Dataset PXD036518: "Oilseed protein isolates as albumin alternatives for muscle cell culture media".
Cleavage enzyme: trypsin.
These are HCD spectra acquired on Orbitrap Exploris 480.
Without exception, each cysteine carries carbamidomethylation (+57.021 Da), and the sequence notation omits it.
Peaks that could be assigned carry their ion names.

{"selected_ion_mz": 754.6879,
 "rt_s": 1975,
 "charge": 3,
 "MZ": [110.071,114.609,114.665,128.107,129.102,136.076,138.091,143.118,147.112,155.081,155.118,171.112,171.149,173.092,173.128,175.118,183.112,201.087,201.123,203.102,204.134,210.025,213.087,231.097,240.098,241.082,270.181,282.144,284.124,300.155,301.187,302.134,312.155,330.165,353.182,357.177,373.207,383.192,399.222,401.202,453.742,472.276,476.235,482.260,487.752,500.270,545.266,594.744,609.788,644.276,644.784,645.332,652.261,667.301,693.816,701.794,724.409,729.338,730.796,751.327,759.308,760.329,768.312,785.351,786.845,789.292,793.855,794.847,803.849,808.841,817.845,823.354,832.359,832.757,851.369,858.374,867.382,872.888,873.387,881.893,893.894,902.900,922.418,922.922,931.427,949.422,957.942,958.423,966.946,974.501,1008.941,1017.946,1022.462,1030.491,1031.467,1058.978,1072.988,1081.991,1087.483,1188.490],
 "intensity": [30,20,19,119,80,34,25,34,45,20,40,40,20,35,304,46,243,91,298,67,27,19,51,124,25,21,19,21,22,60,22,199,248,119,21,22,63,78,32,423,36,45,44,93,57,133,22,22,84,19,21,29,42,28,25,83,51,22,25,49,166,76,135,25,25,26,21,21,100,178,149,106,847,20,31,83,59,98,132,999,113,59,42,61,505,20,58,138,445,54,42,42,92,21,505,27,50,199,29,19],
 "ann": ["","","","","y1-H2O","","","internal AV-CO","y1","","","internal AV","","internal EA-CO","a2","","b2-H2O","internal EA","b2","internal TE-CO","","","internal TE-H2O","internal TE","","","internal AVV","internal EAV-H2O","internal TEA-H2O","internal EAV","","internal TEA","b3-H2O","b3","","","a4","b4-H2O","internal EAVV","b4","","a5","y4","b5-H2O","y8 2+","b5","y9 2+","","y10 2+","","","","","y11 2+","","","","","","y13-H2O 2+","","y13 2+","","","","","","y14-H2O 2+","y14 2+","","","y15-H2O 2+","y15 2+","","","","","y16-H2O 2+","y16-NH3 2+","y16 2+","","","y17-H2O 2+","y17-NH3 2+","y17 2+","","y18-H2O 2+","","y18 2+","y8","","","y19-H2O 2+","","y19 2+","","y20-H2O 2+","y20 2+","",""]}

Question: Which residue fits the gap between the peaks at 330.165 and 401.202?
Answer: Measured gap 71.037 versus residue mass 71.037: a match to alanine (A).

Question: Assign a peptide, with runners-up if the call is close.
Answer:
* VTEAVVGSGEDEDRARDDVDK [99%]

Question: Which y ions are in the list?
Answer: y1, y4, y8, y9, y10, y11, y13, y14, y15, y16, y17, y18, y19 and y20.